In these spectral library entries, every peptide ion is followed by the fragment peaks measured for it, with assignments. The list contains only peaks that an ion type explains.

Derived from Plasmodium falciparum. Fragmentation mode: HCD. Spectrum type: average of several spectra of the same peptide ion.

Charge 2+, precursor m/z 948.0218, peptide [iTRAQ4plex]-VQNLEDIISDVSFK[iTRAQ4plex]
145.109	46	cleaved tag
216.182	14	a1
244.178	19	b1
291.216	100	y1
372.238	18	b2
438.285	29	y2
486.280	37	b3
525.316	46	y3
599.368	28	b4
624.386	36	y4
728.409	18	b5
739.415	13	y5
826.448	28	y6
843.435	47	b6
939.523	23	y7
956.522	20	b7
1052.612	14	y8
1296.690	14	y10
ID confidence: 99%

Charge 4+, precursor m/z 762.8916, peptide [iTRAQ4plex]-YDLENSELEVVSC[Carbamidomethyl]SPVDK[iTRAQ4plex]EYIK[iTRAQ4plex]
136.076	46	immonium Y
145.109	18	cleaved tag
187.108	6	internal VS
215.139	7	internal LE-28
243.134	12	internal LE
291.216	71	y1
312.156	7	internal PVD
342.203	3	internal LEV
404.300	29	y2
423.201	35	b2
484.806	65	y5(2+)
536.285	31	b3
542.318	11	y6(2+)
567.364	25	y3
640.380	100	y8(2+)
665.328	65	b4
683.896	47	y9(2+)
779.370	42	b5
807.428	92	y11(2+)
848.389	26	b6-18
856.962	52	y12(2+)
866.403	22	b6
906.500	15	y13(2+)
968.603	18	y5
977.434	18	b7-18
995.446	69	b7
1108.529	10	b8
1237.578	14	b9
ID confidence: 99%

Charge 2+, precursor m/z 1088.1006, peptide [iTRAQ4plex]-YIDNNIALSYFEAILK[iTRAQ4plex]
136.076	37	immonium Y
145.108	29	cleaved tag
291.215	100	y1
404.299	63	y2
517.383	22	y3
536.284	39	b3
588.420	16	y4
650.325	9	b4
764.367	29	b5
864.527	9	y6
877.454	11	b6
948.493	9	b7
ID confidence: 99%

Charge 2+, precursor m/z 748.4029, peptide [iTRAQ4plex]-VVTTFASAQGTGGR
141.066	3	internal AS-18
145.108	100	cleaved tag
158.092	11	y1-17
159.076	5	internal AS
175.119	23	y1
215.114	5	y2-17
216.182	45	a1
232.141	5	y2
244.177	87	b1
272.135	6	y3-17
289.162	10	y3
315.251	8	a2
343.246	43	b2
373.183	5	y4-17
390.210	8	y4
416.299	5	a3
426.284	65	b3-18
430.204	10	y5-17
444.294	21	b3
447.231	31	y5
517.347	5	a4
527.331	47	b4-18
545.342	22	b4
558.263	15	y6-17
575.290	19	y6
629.301	4	y7-17
646.327	36	y7
664.414	7	a5
674.400	27	b5-18
692.410	9	b5
716.333	5	y8-17
733.359	74	y8
739.398	18	parent-18(2+)
763.448	20	b6
786.385	4	y9-18
787.374	4	y9-17
804.396	98	y9
832.471	7	b7-18
850.478	6	b7
903.506	6	b8-18
934.443	4	y10-17
951.464	87	y10
1034.502	6	y11-18
1052.512	69	y11
1135.550	7	y12-18
1153.558	87	y12
1252.628	69	y13
ID confidence: 99%

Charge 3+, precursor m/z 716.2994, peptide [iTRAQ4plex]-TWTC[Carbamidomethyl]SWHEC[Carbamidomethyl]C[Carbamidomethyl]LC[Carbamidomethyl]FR
110.071	100	immonium H
133.043	16	immonium C(cam)
145.108	23	cleaved tag
158.092	7	y1-17
159.092	50	immonium W
175.119	24	y1
218.161	16	a1
239.113	7	internal HE-28
246.156	16	b1
249.098	5	internal HE-18
260.139	11	internal WT-28
262.085	4	internal TC[Carbamidomethyl]
267.108	11	internal HE
274.121	6	internal SW
288.134	10	internal WT
305.160	6	y2-17
321.068	7	internal C[Carbamidomethyl]C[Carbamidomethyl]
322.187	8	y2
432.236	8	b2
434.152	8	internal C[Carbamidomethyl]SW
465.191	9	y3-17
482.218	10	y3
515.274	13	b3-18
533.284	7	b3
591.236	9	y8(2+)
595.302	9	y4
693.316	6	b4
755.333	10	y5
762.336	11	b5-18
780.347	9	b5
915.363	28	y6
1026.394	4	y7-18
1044.406	31	y7
1181.464	14	y8
ID confidence: 99%

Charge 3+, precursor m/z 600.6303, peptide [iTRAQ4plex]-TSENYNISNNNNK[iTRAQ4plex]
136.076	76	immonium Y
145.109	17	cleaved tag
183.114	3	internal IS-18
184.073	6	internal SN-18
200.141	7	internal NI-28
201.125	3	internal IS
202.083	7	internal SN
218.162	4	a1
228.135	4	internal NI
229.094	8	internal NN
246.158	9	b1
278.115	10	internal NY
291.216	39	y1
333.191	8	b2
388.233	9	y2-17
405.260	32	y2
434.240	4	a3
462.235	29	b3
502.277	9	y3-17
519.305	22	y3
548.284	5	a4
558.268	4	b4-18
559.252	4	b4-17
576.278	100	b4
616.321	11	y4-17
633.348	19	y4
711.348	15	a5
730.365	13	y5-17
739.343	46	b5
747.392	19	y5
816.411	3	y6-18
817.398	24	y6-17
825.391	8	a6
834.425	36	y6
836.354	6	b6-17
853.386	62	b6
947.509	4	y7
966.471	5	b7
ID confidence: 99%